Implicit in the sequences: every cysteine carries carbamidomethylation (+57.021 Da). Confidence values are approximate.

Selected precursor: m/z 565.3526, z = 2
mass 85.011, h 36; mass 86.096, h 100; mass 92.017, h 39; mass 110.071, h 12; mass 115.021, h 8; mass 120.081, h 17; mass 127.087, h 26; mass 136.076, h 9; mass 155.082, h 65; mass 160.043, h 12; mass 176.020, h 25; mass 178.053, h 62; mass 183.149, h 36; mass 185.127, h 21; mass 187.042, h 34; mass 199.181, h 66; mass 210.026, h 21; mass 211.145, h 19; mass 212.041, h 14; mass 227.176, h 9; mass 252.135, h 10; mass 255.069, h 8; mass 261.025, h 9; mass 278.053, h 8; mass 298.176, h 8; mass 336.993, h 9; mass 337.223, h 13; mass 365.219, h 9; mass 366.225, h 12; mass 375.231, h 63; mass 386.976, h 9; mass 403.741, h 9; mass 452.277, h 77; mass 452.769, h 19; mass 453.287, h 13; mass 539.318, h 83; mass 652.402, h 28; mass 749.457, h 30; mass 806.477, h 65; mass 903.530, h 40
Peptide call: LIPGPLSPVAR[Label:13C(6)15N(4)] [0.99]
Molecular formula: C46[13C]6H90N10[15N]4O13; Organism: Homo sapiens; Order not fixed by the main ion series: S7-A10
Labelled peaks: immonium L/I = 86.096; y5 = 539.318; a2 = 199.181; PG internal = 155.082; y8 = 806.477; y7^2+ = 375.231; y9 = 903.530; IP-CO internal = 183.149; y7 = 749.457; y6 = 652.402; PG-CO internal = 127.087; y1 = 185.127; IP internal = 211.145; y3-H2O = 337.223; y7-H2O^2+ = 366.225; PGP internal = 252.135; b2 = 227.176; y8^2+ = 403.741; IPGP internal = 365.219; PLS internal = 298.176

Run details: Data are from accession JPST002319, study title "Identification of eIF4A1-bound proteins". Species sampled: Homo sapiens. Conditions of this sample: strain: HEK293; material: cells; extract: streptavidin pulldown; silac mix: light naive cells vs heavy SBP-tagged eIF4A1-expressing cells. Cleavage enzyme: trypsin. MS used: Q Exactive.